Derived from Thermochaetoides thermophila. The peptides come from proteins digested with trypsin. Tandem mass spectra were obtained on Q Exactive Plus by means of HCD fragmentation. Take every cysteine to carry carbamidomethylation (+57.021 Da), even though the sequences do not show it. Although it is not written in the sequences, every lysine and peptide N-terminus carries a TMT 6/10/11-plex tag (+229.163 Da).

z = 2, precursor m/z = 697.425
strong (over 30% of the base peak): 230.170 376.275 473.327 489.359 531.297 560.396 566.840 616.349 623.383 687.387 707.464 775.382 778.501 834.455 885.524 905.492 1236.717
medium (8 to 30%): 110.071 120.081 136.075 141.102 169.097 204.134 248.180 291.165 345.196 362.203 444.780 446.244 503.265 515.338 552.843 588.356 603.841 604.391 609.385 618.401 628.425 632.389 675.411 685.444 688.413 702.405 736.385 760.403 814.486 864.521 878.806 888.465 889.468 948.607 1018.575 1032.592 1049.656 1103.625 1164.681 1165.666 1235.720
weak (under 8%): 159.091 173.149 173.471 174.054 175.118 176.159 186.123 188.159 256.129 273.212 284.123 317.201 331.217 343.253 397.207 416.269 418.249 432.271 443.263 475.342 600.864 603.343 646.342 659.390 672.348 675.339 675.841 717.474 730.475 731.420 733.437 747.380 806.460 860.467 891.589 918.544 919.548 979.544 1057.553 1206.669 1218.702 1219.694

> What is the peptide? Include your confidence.
DTGLAFALK
Conf.: 99%
Other contenders: -

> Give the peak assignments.
y1 +K at 376.275 | y2 +L at 489.359 | y3 +A at 560.396 | y4 +F at 707.464 | y5 +A at 778.501 | y6 +L at 891.589 | y7 +G at 948.607 | y8 +T at 1049.656 | b1 +D at 345.196 | b2 +T at 446.244 | b3 +G at 503.265 | b4 +L at 616.349 | b5 +A at 687.387 | b6 +F at 834.455 | b7 +A at 905.492 | b8 +L at 1018.575 | a1 at 317.201 | a2 at 418.249 | a4 at 588.356 | a5 at 659.390 | a6 at 806.460 | imm F at 120.081 | intact tag at 230.170

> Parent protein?
Protein kinase domain-containing protein (CTHT_0041300, G0SA79, Chaetomium thermophilum), residues 41 to 49.

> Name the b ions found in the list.
b1, b2, b3, b4, b5, b6, b7 and b8.

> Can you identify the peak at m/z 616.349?
The peak at m/z 616.349 belongs to b4, i.e. the first 4 residues (DTGL), charge 1+.